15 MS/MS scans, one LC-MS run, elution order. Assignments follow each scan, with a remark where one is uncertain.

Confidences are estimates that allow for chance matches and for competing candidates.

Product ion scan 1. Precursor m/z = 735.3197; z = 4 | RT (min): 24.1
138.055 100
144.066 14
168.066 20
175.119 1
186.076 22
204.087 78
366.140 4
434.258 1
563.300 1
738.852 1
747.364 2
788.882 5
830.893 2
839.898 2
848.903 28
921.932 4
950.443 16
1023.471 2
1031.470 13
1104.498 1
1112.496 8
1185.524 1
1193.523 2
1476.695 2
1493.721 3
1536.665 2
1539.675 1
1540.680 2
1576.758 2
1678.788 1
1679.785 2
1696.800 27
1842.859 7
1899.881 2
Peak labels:
m/z 175.119: y1
m/z 434.258: b1
m/z 563.300: b2
m/z 950.443: b5-H2O
m/z 138.055: HexNAc fragment
m/z 144.066: HexNAc fragment
m/z 168.066: HexNAc-2H2O
m/z 186.076: HexNAc-H2O
m/z 204.087: HexNAc
m/z 366.140: HexHexNAc
m/z 747.364: Y0++
m/z 848.903: Y1++
m/z 921.932: Y1+Fuc++
m/z 1023.471: Y2+Fuc++
m/z 1031.470: Y3++
m/z 1112.496: Y4++
m/z 1193.523: Y5++
m/z 1493.721: Y0
m/z 1696.800: Y1
m/z 1842.859: Y1+Fuc
m/z 1899.881: Y2
Proposed sequence: (+304.21)-EEQYN(+1444.53)STYR, 0.90
Molecular formula: C114[13C]7H189N19[15N]2O62; Bonds covered: 3 of 8; Measured neutral mass: 2937.250 Da; Residues whose order the peaks leave open: Q3-Y8

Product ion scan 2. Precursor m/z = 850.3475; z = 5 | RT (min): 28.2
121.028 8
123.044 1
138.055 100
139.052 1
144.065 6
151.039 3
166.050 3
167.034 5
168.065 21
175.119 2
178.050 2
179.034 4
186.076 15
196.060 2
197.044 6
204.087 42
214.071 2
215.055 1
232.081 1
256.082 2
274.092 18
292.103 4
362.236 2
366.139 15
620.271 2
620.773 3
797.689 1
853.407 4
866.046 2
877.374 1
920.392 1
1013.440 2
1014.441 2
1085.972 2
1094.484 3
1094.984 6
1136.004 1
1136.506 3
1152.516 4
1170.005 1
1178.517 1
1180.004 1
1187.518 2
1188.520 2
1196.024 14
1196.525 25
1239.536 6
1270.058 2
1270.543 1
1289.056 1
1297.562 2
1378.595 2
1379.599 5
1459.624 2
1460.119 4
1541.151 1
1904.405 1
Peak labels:
m/z 175.119: y1
m/z 853.407: y7
m/z 1013.440: y8
m/z 1239.536: y10
m/z 620.271: y10++
m/z 362.236: b1
m/z 138.055: HexNAc fragment
m/z 144.065: HexNAc fragment
m/z 168.065: HexNAc-2H2O
m/z 186.076: HexNAc-H2O
m/z 204.087: HexNAc
m/z 274.092: NeuAc-H2O
m/z 292.103: NeuAc
m/z 366.139: HexHexNAc
m/z 797.689: Y1+++
m/z 1094.484: Y0++
m/z 1196.024: Y1++
m/z 1297.562: Y2++
m/z 1378.595: Y3++
m/z 1459.624: Y4++
m/z 620.773: y10++ M+1
m/z 1014.441: y8 M+1
m/z 1094.984: Y0++ M+1
m/z 1196.525: Y1++ M+1
m/z 1460.119: Y4++ M+1
Proposed sequence: (+304.21)-GPNC(+57.02)SEPEC(+57.02)PGNC(+57.02)HLR with an N-glycan of about 2060 Da, composition not settled, 0.90
Measured neutral mass: 4246.701 Da

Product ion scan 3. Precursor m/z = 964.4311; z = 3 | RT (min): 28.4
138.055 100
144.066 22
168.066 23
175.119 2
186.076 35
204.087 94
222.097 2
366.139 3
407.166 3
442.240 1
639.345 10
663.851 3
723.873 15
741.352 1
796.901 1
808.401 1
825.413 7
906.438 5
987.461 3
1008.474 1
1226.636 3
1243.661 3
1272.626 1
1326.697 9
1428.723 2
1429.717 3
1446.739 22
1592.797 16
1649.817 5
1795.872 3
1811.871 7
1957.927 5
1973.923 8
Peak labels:
m/z 175.119: y1
m/z 639.345: y5
m/z 138.055: HexNAc fragment
m/z 144.066: HexNAc fragment
m/z 168.066: HexNAc-2H2O
m/z 186.076: HexNAc-H2O
m/z 204.087: HexNAc
m/z 366.139: HexHexNAc
m/z 723.873: Y1++
m/z 796.901: Y1+Fuc++
m/z 825.413: Y2++
m/z 906.438: Y3++
m/z 987.461: Y4++
m/z 1243.661: Y0
m/z 1446.739: Y1
m/z 1592.797: Y1+Fuc
m/z 1649.817: Y2
m/z 1795.872: Y2+Fuc
m/z 1811.871: Y3
m/z 1973.923: Y4
Proposed sequence: (+304.21)-AN(+1647.61)DTSYIR, 0.90
Molecular formula: C111[13C]7H192N18[15N]2O62; Bonds covered: 2 of 7; Measured neutral mass: 2890.271 Da; Residues whose order the peaks leave open: A1-D3, T4-I7

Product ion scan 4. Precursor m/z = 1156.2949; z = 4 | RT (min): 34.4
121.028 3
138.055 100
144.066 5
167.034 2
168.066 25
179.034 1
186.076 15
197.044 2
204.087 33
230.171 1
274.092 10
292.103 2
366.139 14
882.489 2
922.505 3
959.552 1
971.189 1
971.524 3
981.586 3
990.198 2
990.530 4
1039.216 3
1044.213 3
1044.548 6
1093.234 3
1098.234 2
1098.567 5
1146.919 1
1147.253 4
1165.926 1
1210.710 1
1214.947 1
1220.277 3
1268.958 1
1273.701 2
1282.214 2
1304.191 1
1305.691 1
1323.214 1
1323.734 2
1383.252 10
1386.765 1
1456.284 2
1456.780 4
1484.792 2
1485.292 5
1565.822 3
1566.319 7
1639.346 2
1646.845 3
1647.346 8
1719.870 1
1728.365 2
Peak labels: none made
Proposed sequence: unidentified
Measured neutral mass: 4621.150 Da

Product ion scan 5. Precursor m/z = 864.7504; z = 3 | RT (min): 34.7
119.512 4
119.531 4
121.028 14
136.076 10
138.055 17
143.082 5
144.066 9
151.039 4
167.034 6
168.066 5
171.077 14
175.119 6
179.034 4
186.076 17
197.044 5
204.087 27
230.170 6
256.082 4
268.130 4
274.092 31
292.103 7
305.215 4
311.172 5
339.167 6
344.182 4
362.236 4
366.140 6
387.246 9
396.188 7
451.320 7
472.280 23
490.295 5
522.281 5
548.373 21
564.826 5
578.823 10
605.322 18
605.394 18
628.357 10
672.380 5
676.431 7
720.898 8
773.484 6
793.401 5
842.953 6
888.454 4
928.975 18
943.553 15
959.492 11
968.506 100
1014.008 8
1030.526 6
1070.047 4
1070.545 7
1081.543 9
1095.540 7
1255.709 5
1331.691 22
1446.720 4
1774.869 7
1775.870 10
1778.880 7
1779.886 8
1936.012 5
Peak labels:
m/z 175.119: y1
m/z 672.380: y6
m/z 888.454: y8
m/z 959.492: y9
m/z 1030.526: y10
m/z 1331.691: y13
m/z 1446.720: y14
m/z 362.236: b1
m/z 490.295: b2
m/z 605.322: b3
m/z 793.401: b5
m/z 472.280: b2-H2O
m/z 138.055: HexNAc fragment
m/z 144.066: HexNAc fragment
m/z 168.066: HexNAc-2H2O
m/z 186.076: HexNAc-H2O
m/z 204.087: HexNAc
m/z 274.092: NeuAc-H2O
m/z 292.103: NeuAc
m/z 366.140: HexHexNAc
m/z 968.506: Y0++
m/z 1070.047: Y1++
m/z 1936.012: Y0
m/z 143.082: int(AA)
m/z 305.215: cleaved tag
m/z 1070.545: Y1++ M+1
Proposed sequence: (+304.21)-GQDSTIAASEQQVAAR + O-linked sugar of composition HexNAc1Hex1NeuAc1 (+656.228 Da) (site open), 0.90
Measured neutral mass: 2591.229 Da

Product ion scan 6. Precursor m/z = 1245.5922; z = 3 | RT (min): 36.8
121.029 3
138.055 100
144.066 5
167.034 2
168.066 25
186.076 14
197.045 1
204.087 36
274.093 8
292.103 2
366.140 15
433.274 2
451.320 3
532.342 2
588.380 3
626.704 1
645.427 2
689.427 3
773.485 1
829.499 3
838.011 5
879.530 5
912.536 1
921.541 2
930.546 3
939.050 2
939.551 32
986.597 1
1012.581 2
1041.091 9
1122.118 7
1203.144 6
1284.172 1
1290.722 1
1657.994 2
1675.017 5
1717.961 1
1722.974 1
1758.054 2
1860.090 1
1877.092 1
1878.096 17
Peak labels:
m/z 451.320: y1
m/z 588.380: y2
m/z 689.427: y3
m/z 433.274: b1
m/z 532.342: b2
m/z 645.427: b3
m/z 773.485: b4
m/z 986.597: b6
m/z 1012.581: y6-H2O
m/z 138.055: HexNAc fragment
m/z 144.066: HexNAc fragment
m/z 168.066: HexNAc-2H2O
m/z 186.076: HexNAc-H2O
m/z 204.087: HexNAc
m/z 274.093: NeuAc-H2O
m/z 292.103: NeuAc
m/z 366.140: HexHexNAc
m/z 626.704: Y1+++
m/z 838.011: Y0++
m/z 939.551: Y1++
m/z 1041.091: Y2++
m/z 1122.118: Y3++
m/z 1203.144: Y4++
m/z 1284.172: Y5++
m/z 1675.017: Y0
m/z 1878.096: Y1
Proposed sequence: (+304.21)-QVIQN(+2059.73)VTHK(+304.21), 0.90
Molecular formula: C141[13C]14H258N22[15N]4O77; Bonds covered: 7 of 8; Measured neutral mass: 3733.755 Da; Residues whose order the peaks leave open: N5-V6

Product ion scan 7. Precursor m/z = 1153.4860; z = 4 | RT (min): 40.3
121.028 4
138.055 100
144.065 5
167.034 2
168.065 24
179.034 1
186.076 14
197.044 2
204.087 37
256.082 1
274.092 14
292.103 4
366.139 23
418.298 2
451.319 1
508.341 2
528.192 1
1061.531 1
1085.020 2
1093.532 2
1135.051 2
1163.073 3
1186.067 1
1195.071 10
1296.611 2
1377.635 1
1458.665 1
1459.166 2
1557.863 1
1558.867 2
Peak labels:
m/z 451.319: y1
m/z 508.341: y2
m/z 418.298: b1
m/z 138.055: HexNAc fragment
m/z 144.065: HexNAc fragment
m/z 168.065: HexNAc-2H2O
m/z 186.076: HexNAc-H2O
m/z 204.087: HexNAc
m/z 274.092: NeuAc-H2O
m/z 292.103: NeuAc
m/z 366.139: HexHexNAc
m/z 528.192: Hex2HexNAc
m/z 1093.532: Y0++
m/z 1195.071: Y1++
m/z 1296.611: Y2++
m/z 1377.635: Y3++
m/z 1458.665: Y4++
m/z 1459.166: Y4++ M+1
Proposed sequence: (+304.21)-ISEENETTC(+57.02)YM(+15.99)GK(+304.21) carrying about 2425 Da of N-glycan of unsettled composition, 0.90
Measured neutral mass: 4609.915 Da

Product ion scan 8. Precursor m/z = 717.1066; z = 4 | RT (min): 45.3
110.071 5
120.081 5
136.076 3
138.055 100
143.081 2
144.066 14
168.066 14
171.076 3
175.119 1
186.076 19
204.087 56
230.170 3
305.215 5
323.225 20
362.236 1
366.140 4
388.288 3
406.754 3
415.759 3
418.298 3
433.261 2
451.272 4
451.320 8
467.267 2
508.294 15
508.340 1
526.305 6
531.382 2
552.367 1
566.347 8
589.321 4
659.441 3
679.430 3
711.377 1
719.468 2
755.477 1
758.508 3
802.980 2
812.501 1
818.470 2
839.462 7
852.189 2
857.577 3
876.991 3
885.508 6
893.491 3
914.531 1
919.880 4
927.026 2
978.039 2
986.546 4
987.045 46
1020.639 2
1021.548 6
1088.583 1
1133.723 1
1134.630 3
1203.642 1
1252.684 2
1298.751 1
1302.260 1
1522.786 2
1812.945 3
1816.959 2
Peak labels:
m/z 451.320: y1
m/z 566.347: y2
m/z 679.430: y3
m/z 839.462: y4
m/z 1252.684: y8
m/z 818.470: b5
m/z 914.531: b6-NH3
m/z 138.055: HexNAc fragment
m/z 144.066: HexNAc fragment
m/z 168.066: HexNAc-2H2O
m/z 186.076: HexNAc-H2O
m/z 204.087: HexNAc
m/z 366.140: HexHexNAc
m/z 885.508: Y0++
m/z 987.045: Y1++
m/z 1088.583: Y2++
m/z 305.215: cleaved tag
Proposed sequence: (+304.21)-N(+1095.40)VTAQIC(+57.02)IDK(+304.21), 0.90
Molecular formula: C106[13C]14H203N19[15N]4O53S; Bonds covered: 6 of 9; Measured neutral mass: 2864.397 Da; Residues whose order the peaks leave open: N1-V2, T3-Q5

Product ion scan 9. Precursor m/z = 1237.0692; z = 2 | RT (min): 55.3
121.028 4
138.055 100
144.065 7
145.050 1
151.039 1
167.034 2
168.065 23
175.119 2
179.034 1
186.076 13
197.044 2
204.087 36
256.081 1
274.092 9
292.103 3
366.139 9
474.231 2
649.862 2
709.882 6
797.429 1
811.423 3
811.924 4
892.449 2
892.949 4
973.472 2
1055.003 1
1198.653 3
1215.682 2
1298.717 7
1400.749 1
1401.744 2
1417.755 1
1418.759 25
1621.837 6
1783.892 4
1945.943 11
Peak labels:
m/z 175.119: y1
m/z 797.429: y7
m/z 138.055: HexNAc fragment
m/z 144.065: HexNAc fragment
m/z 168.065: HexNAc-2H2O
m/z 186.076: HexNAc-H2O
m/z 204.087: HexNAc
m/z 366.139: HexHexNAc
m/z 709.882: Y1++
m/z 811.423: Y2++
m/z 892.449: Y3++
m/z 973.472: Y4++
m/z 1215.682: Y0
m/z 1418.759: Y1
m/z 1621.837: Y2
m/z 1783.892: Y3
m/z 1945.943: Y4
m/z 811.924: Y2++ M+1
m/z 892.949: Y3++ M+1
Proposed sequence: (+304.21)-NGSLFAFR, glycosylated (about 1257 Da of glycan, composition uncertain), 0.90
Measured neutral mass: 2472.124 Da

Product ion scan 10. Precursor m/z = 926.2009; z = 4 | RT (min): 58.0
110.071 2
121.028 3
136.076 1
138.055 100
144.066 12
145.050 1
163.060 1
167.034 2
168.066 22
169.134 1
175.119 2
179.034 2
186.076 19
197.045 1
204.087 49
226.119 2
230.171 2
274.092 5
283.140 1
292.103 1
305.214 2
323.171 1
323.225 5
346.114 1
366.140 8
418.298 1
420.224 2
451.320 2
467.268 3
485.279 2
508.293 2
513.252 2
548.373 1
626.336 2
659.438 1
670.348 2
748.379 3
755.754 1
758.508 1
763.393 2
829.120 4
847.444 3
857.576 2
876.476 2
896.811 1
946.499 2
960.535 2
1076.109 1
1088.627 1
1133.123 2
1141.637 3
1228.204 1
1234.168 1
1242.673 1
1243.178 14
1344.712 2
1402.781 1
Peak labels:
m/z 175.119: y1
m/z 513.252: y4
m/z 626.336: y5
m/z 763.393: y6
m/z 876.476: y7
m/z 1088.627: y9
m/z 1402.781: y12
m/z 138.055: HexNAc fragment
m/z 144.066: HexNAc fragment
m/z 168.066: HexNAc-2H2O
m/z 186.076: HexNAc-H2O
m/z 204.087: HexNAc
m/z 366.140: HexHexNAc
m/z 829.120: Y1+++
m/z 896.811: Y2+++
m/z 1141.637: Y0++
m/z 1243.178: Y1++
m/z 1344.712: Y2++
m/z 110.071: H immonium
m/z 305.214: cleaved tag
Proposed sequence: (+304.21)-NSFNISNLLVLHLSHNR carrying about 1420 Da of N-glycan of unsettled composition, 0.90
Measured neutral mass: 3700.774 Da

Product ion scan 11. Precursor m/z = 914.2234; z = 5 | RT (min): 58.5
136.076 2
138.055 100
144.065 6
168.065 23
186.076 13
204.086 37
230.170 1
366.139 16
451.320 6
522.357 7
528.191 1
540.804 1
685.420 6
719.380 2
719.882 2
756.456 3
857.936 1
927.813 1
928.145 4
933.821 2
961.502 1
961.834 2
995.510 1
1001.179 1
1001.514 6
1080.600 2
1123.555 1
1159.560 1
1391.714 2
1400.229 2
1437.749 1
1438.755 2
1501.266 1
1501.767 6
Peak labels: none made
Proposed sequence: unidentified
Measured neutral mass: 4566.081 Da

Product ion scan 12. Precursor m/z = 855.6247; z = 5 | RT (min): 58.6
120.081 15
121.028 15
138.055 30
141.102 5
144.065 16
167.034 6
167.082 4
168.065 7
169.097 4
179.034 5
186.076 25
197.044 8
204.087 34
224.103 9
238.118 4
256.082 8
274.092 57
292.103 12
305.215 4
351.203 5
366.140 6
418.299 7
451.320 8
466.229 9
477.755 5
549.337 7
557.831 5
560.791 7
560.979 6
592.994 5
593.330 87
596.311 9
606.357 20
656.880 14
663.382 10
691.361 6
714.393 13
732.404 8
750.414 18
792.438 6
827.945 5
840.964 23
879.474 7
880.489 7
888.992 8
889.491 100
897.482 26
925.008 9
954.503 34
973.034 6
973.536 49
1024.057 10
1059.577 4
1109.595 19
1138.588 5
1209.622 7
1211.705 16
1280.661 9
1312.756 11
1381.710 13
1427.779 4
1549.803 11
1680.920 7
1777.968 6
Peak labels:
m/z 451.320: y1
m/z 557.831: y7++
m/z 1211.705: y8
m/z 606.357: y8++
m/z 1312.756: y9
m/z 656.880: y9++
m/z 1427.779: y10
m/z 714.393: y10++
m/z 792.438: y12++
m/z 1680.920: y13
m/z 840.964: y13++
m/z 560.979: y13+++
m/z 1777.968: y14
m/z 889.491: y14++
m/z 593.330: y14+++
m/z 925.008: y15++
m/z 973.536: y16++
m/z 1024.057: y17++
m/z 1059.577: y18++
m/z 418.299: b1
m/z 549.337: b2
m/z 663.382: b3
m/z 750.414: b4
m/z 897.482: b5
m/z 954.503: b6
m/z 1138.588: b8
m/z 1209.622: b9
m/z 1280.661: b10
m/z 1381.710: b11
m/z 1549.803: b13
m/z 880.489: y14-H2O++
m/z 732.404: b4-H2O
m/z 879.474: b5-H2O
m/z 138.055: HexNAc fragment
m/z 144.065: HexNAc fragment
m/z 168.065: HexNAc-2H2O
m/z 186.076: HexNAc-H2O
m/z 204.087: HexNAc
m/z 274.092: NeuAc-H2O
m/z 292.103: NeuAc
m/z 366.140: HexHexNAc
m/z 1109.595: Y0+++
m/z 141.102: int(PA-CO)
m/z 169.097: int(PA)
m/z 351.203: int(PPGV)
m/z 466.229: int(PPGVD)
m/z 120.081: F immonium
m/z 305.215: cleaved tag
Proposed sequence: (+304.21)-IMNSFGPSAATPAPPGVDTPPPSRPEK(+304.21) + O-linked sugar of composition HexNAc1Hex1NeuAc2 (+947.323 Da) (site open), 0.90
Measured neutral mass: 4273.087 Da

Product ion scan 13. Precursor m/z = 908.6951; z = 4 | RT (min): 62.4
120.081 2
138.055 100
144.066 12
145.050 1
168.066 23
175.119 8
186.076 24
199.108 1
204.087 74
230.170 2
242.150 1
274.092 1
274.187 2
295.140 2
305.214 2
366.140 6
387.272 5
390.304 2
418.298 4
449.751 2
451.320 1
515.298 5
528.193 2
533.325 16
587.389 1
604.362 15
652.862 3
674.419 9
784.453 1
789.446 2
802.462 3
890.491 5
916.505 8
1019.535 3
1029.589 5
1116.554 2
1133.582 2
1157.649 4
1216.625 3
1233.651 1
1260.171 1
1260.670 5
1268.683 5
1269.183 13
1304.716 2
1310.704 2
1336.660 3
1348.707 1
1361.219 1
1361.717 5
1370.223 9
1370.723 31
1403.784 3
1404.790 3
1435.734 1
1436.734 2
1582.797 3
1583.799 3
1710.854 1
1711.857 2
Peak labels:
m/z 175.119: y1
m/z 274.187: y2
m/z 387.272: y3
m/z 587.389: y5
m/z 674.419: y6
m/z 789.446: y7
m/z 890.491: y8
m/z 1019.535: y9
m/z 1133.582: y10
m/z 418.298: b1
m/z 533.325: b2
m/z 604.362: b3
m/z 802.462: b5
m/z 916.505: b6
m/z 1029.589: b7
m/z 1157.649: b8
m/z 1304.716: b9
m/z 1403.784: b10
m/z 1116.554: y10-NH3
m/z 1361.717: y12-H2O
m/z 784.453: b5-H2O
m/z 390.304: a1
m/z 138.055: HexNAc fragment
m/z 144.066: HexNAc fragment
m/z 168.066: HexNAc-2H2O
m/z 186.076: HexNAc-H2O
m/z 204.087: HexNAc
m/z 366.140: HexHexNAc
m/z 528.193: Hex2HexNAc
m/z 1268.683: Y0++
m/z 1370.223: Y1++
m/z 199.108: int(PT)
m/z 242.150: int(LQ)
m/z 120.081: F immonium
m/z 305.214: cleaved tag
m/z 1269.183: Y0++ M+1
m/z 1404.790: b10 M+1
Proposed sequence: (+304.21)-LDAPTNLQFVN(+1095.40)ETDSTVLVR, 0.90
Molecular formula: C147[13C]7H252N30[15N]2O67; Bonds covered: 17 of 19; Measured neutral mass: 3630.751 Da; Residues whose order the peaks leave open: P4-T5, T16-V17

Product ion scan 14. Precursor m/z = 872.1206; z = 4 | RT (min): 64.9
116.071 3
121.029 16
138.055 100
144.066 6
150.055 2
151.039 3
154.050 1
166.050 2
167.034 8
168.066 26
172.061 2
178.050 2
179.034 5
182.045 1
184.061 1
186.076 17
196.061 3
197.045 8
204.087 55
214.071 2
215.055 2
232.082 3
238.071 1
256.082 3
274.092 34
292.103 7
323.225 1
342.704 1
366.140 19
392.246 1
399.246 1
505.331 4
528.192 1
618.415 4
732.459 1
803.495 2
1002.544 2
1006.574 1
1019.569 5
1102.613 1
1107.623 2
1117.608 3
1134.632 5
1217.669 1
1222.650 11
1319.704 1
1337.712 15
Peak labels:
m/z 116.071: y1
m/z 392.246: b1
m/z 505.331: b2
m/z 618.415: b3
m/z 732.459: b4
m/z 803.495: b5
m/z 1019.569: b7
m/z 1002.544: b7-NH3
m/z 138.055: HexNAc fragment
m/z 144.066: HexNAc fragment
m/z 168.066: HexNAc-2H2O
m/z 186.076: HexNAc-H2O
m/z 204.087: HexNAc
m/z 274.092: NeuAc-H2O
m/z 292.103: NeuAc
m/z 366.140: HexHexNAc
m/z 528.192: Hex2HexNAc
m/z 1134.632: Y0
m/z 1337.712: Y1
Proposed sequence: (+304.21)-SIINATDP, glycosylated (about 2351 Da of glycan, composition uncertain), 0.90
Measured neutral mass: 3484.453 Da

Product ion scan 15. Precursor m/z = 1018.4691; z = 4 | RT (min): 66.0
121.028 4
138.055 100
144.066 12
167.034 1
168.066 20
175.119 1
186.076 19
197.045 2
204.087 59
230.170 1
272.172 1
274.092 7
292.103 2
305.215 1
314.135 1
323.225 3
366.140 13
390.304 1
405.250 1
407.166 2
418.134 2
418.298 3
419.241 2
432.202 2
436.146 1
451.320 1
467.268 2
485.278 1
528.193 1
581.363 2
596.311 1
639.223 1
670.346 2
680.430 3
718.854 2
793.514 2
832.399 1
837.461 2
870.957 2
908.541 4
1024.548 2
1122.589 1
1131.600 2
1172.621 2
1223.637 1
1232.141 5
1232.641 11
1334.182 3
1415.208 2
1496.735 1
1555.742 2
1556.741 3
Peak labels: none made
Proposed sequence: unknown
Measured neutral mass: 4069.847 Da

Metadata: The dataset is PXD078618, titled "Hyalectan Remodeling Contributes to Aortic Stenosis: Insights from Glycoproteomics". Organism(s): Homo sapiens. Digestion protease: trypsin. MS/MS on Orbitrap Ascend, fragmentation by HCD.